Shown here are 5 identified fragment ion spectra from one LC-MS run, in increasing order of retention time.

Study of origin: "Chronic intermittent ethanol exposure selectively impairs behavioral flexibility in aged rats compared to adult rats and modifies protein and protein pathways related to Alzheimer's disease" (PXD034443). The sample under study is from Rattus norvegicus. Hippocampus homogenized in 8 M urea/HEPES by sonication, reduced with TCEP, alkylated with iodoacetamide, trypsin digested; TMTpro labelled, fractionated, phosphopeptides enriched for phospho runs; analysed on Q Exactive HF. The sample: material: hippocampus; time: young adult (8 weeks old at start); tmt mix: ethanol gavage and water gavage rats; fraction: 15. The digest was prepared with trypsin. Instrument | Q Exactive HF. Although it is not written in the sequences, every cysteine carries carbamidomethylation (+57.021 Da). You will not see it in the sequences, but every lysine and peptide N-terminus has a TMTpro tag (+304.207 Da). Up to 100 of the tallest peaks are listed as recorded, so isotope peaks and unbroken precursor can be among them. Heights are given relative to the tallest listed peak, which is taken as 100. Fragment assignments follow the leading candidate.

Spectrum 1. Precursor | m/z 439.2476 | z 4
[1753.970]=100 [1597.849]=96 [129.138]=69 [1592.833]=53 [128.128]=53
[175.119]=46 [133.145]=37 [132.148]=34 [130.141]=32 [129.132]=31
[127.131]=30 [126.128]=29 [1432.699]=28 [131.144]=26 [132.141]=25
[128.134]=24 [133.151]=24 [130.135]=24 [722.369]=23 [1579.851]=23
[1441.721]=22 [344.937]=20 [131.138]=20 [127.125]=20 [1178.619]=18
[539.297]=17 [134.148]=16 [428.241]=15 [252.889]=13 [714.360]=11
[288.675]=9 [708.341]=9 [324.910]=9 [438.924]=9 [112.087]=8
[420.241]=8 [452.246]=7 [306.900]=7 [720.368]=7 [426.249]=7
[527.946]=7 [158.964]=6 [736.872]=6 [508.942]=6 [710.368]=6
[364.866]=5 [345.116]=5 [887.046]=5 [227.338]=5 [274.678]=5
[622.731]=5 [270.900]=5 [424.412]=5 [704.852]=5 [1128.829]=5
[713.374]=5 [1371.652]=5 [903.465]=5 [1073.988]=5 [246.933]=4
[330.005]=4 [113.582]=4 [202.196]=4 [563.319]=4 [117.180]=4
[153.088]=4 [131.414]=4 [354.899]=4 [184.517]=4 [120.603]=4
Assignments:
112.087 → immonium R-NH3
126.128 → reporter ion
127.125 → reporter ion
127.131 → reporter ion
128.128 → reporter ion
128.134 → reporter ion
129.132 → reporter ion
129.138 → reporter ion
130.135 → reporter ion
130.141 → reporter ion
131.138 → reporter ion
131.144 → reporter ion
132.141 → reporter ion
132.148 → reporter ion
133.145 → reporter ion
133.151 → reporter ion
134.148 → reporter ion
175.119 → y1
288.675 → b2++
420.241 → b1
426.249 → y4++
452.246 → b5++
539.297 → y6++
1579.851 → b8
1753.970 → parent
Peptide call: DRTPEEKDR - 98%
Mods: only the fixed ones; Mass error: -0.1 ppm; Order not shown by the fragments: P4-E5, E6-D8

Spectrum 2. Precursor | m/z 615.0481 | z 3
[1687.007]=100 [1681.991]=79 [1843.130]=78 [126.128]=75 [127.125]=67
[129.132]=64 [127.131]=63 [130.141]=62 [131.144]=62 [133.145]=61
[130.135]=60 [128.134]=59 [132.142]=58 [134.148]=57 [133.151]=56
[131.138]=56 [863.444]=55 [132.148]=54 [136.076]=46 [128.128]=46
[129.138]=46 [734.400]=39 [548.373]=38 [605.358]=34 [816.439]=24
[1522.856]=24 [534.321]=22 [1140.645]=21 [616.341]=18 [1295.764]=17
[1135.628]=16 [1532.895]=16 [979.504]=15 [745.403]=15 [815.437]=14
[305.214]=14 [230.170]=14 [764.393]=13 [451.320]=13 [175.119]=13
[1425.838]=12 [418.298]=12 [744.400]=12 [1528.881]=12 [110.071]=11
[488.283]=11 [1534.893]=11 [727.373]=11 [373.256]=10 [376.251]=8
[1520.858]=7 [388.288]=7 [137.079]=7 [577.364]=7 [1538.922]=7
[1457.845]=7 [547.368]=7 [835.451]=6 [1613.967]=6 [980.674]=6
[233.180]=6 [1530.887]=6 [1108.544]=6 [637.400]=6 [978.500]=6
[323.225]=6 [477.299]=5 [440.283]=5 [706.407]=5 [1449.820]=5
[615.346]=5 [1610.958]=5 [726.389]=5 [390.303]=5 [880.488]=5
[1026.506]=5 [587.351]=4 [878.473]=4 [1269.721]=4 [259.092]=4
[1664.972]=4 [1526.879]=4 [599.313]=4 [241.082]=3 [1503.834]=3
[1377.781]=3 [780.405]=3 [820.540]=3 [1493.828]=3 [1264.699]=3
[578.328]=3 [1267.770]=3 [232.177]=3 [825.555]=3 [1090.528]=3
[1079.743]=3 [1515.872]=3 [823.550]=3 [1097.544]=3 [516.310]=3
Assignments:
126.128 → reporter ion
127.125 → reporter ion
127.131 → reporter ion
128.128 → reporter ion
128.134 → reporter ion
129.132 → reporter ion
129.138 → reporter ion
130.135 → reporter ion
130.141 → reporter ion
131.138 → reporter ion
131.144 → reporter ion
132.142 → reporter ion
132.148 → reporter ion
133.145 → reporter ion
133.151 → reporter ion
134.148 → reporter ion
305.214 → intact tag
390.303 → a1
418.298 → b1
451.320 → y1
548.373 → y2
578.328 → b2
764.393 → b4
980.674 → y3
1079.743 → y4
1267.770 → a6
1295.764 → b6
1425.838 → y7
1843.130 → parent
Peptide call: LCGEVKPK - 90%
Mods: only the fixed ones; Mass error: +0.3 ppm; Order not shown by the fragments: G3-E4

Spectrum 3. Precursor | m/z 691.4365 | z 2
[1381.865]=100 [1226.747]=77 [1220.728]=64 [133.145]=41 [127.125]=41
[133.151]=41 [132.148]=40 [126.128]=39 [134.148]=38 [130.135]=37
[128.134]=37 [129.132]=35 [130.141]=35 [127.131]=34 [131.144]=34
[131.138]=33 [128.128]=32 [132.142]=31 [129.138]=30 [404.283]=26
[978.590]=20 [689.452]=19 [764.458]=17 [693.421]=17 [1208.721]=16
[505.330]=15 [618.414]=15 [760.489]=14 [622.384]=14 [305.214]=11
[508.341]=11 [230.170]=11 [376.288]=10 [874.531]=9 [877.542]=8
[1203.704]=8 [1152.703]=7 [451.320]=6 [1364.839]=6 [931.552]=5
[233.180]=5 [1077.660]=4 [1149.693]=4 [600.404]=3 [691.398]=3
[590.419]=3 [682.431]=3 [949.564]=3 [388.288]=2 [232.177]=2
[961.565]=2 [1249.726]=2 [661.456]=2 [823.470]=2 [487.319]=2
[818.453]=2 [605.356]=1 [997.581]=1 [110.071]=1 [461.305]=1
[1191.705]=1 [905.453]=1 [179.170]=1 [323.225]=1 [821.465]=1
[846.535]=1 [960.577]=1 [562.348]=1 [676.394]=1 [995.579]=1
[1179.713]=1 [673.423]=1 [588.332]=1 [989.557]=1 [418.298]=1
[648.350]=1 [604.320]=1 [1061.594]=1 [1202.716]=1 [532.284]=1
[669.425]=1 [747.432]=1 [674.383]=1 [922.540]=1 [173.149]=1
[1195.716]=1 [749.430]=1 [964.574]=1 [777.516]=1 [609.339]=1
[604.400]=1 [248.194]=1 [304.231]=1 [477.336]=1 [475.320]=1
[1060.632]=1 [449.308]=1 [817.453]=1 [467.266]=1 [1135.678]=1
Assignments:
126.128 → reporter ion
127.125 → reporter ion
127.131 → reporter ion
128.128 → reporter ion
128.134 → reporter ion
129.132 → reporter ion
129.138 → reporter ion
130.135 → reporter ion
130.141 → reporter ion
131.138 → reporter ion
131.144 → reporter ion
132.142 → reporter ion
132.148 → reporter ion
133.145 → reporter ion
133.151 → reporter ion
134.148 → reporter ion
305.214 → intact tag
376.288 → a1
404.283 → b1
451.320 → y1
477.336 → a2
487.319 → b2-H2O
505.330 → b2
508.341 → y2
590.419 → a3
600.404 → b3-H2O
605.356 → y3-NH3
618.414 → b3
622.384 → y3
661.456 → a4
676.394 → y4-NH3
682.431 → parent-H2O++
689.452 → b4
693.421 → y4
747.432 → y5-NH3
760.489 → b5
764.458 → y5
846.535 → a6
874.531 → b6
877.542 → y6
931.552 → b7
960.577 → y7-H2O
961.565 → y7-NH3
978.590 → y7
1381.865 → parent
Peptide call: VTLAANGK - 99%
Mods: only the fixed ones; Mass error: -0.1 ppm; Order not shown by the fragments: none

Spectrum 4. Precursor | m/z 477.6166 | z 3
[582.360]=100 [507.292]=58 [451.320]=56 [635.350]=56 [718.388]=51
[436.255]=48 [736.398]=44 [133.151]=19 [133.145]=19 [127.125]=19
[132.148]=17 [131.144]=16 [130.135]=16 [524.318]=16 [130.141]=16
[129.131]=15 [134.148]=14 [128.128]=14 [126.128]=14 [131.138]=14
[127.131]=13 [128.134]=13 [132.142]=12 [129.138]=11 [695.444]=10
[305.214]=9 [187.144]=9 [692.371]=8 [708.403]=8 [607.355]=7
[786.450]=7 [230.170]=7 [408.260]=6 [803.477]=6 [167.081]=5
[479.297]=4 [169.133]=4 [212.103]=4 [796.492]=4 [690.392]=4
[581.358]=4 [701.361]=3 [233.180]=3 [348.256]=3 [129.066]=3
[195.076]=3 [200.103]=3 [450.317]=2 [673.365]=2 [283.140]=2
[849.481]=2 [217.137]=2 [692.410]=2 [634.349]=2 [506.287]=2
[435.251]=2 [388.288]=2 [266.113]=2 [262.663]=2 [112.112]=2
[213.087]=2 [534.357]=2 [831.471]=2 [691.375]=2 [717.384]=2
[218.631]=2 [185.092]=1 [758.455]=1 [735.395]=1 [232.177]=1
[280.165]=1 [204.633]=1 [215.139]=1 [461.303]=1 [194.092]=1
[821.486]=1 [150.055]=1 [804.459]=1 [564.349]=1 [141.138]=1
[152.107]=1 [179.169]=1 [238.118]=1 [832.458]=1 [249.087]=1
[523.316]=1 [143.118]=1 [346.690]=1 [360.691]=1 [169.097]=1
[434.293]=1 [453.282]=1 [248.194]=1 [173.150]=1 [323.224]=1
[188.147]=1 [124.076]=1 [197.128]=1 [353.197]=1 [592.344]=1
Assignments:
126.128 → reporter ion
127.125 → reporter ion
127.131 → reporter ion
128.128 → reporter ion
128.134 → reporter ion
129.131 → reporter ion
129.138 → reporter ion
130.135 → reporter ion
130.141 → reporter ion
131.138 → reporter ion
131.144 → reporter ion
132.142 → reporter ion
132.148 → reporter ion
133.145 → reporter ion
133.151 → reporter ion
134.148 → reporter ion
187.144 → internal TI-CO
188.147 → internal TI-CO iso1
197.128 → internal TI-H2O
200.103 → internal AQ
215.139 → internal TI
305.214 → intact tag
408.260 → a1
434.293 → y1-NH3
436.255 → b1
451.320 → y1
479.297 → a2
507.292 → b2
564.349 → y2-H2O
582.360 → y2
607.355 → a3
635.350 → b3
695.444 → y3
708.403 → a4
718.388 → b4-H2O
736.398 → b4
796.492 → y4
821.486 → a5
831.471 → b5-H2O
832.458 → b5-NH3
849.481 → b5
Peptide call: MAQTIMK - 99%
Mods: only the fixed ones; Mass error: -0.2 ppm; From protein: V-type proton ATPase subunit D (Atp6v1d, A0A8I6A161); Order not shown by the fragments: none

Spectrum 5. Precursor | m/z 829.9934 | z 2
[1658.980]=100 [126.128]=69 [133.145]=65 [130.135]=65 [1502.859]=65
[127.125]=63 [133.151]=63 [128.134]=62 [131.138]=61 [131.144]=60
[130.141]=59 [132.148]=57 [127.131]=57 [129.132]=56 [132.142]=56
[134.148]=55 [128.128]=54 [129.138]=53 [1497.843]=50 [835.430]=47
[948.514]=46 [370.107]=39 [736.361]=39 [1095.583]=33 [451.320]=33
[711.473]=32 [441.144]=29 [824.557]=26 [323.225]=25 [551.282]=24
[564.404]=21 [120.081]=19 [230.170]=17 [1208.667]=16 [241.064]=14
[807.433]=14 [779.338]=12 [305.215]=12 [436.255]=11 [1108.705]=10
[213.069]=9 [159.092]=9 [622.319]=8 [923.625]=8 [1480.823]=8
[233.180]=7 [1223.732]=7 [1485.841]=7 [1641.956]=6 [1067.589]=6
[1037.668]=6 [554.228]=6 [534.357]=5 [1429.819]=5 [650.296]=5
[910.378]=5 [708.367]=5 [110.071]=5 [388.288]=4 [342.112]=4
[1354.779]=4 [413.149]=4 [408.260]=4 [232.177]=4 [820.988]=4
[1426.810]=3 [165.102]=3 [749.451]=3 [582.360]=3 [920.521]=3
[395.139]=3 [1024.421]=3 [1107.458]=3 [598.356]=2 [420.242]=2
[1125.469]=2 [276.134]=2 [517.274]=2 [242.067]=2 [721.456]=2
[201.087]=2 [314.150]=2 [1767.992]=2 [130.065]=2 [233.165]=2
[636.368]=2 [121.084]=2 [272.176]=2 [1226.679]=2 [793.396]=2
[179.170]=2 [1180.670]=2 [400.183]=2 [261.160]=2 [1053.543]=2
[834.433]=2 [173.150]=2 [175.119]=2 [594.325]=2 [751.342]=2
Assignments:
120.081 → immonium F
121.084 → immonium F iso1
126.128 → reporter ion
127.125 → reporter ion
127.131 → reporter ion
128.128 → reporter ion
128.134 → reporter ion
129.132 → reporter ion
129.138 → reporter ion
130.135 → reporter ion
130.141 → reporter ion
131.138 → reporter ion
131.144 → reporter ion
132.142 → reporter ion
132.148 → reporter ion
133.145 → reporter ion
133.151 → reporter ion
134.148 → reporter ion
233.165 → internal LF-CO
261.160 → internal LF
305.215 → intact tag
400.183 → internal DANV
408.260 → a1
436.255 → b1
451.320 → y1
551.282 → b2
564.404 → y2
594.325 → a3
622.319 → b3
708.367 → a4
711.473 → y3
736.361 → b4
807.433 → a5
820.988 → parent-H2O++
824.557 → y4
835.430 → b5
920.521 → a6
923.625 → y5
948.514 → b6
1037.668 → y6
1067.589 → a7
1095.583 → b7
1108.705 → y7
1180.670 → a8
1208.667 → b8
1223.732 → y8
1658.980 → parent
Peptide call: MDANVLFLK - 99%
Mods: only the fixed ones; Mass error: +0.0 ppm; From protein: Sulfotransferase 4A1 (Sult4a1, P63047); Order not shown by the fragments: none